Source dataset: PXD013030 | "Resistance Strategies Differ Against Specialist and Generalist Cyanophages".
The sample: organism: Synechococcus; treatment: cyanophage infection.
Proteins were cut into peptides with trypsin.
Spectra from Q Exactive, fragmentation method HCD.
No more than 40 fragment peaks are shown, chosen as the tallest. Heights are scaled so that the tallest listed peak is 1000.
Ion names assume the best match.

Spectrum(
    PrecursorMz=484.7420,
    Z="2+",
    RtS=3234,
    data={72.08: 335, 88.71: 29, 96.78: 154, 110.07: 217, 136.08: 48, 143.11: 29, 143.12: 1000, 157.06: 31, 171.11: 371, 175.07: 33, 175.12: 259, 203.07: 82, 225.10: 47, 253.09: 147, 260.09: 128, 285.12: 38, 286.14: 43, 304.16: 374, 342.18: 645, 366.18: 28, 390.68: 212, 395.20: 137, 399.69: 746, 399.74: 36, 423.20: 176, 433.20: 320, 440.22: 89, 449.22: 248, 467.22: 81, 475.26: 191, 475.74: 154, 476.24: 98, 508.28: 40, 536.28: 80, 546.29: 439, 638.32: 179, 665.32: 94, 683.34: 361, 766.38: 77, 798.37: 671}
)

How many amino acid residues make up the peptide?
8 amino acid residues.

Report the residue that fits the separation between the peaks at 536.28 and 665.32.
For a gap of 129.04, the match is glutamate (E), with residue mass 129.04.

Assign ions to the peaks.
y1+	175.12
y2+	304.16
y3+	433.20
y4+	546.29
y5+	683.34
y5++	342.18
y6+	798.37
y6++	399.69
y7++	449.22
b2+	171.11
b3+	286.14
b4+	423.20
b5+	536.28
b6+	665.32
y6-H2O++	390.68
y7-H2O++	440.22
a2+	143.12
a4+	395.20
a5+	508.28
internal DH-CO	225.10
internal DH	253.09
internal DHI	366.18
imm. V	72.08
imm. H	110.07

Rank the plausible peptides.
AVDHIEER 99%

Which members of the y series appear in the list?
y1, y2, y3, y4, y5, y6 and y7.

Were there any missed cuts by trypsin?
None present.

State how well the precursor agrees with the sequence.
The m/z calculates to 484.7434, so the error is -3.0 ppm.

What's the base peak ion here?
That peak, m/z 143.12, is a2+: the first 2 residues (AV), charge 1+, minus CO.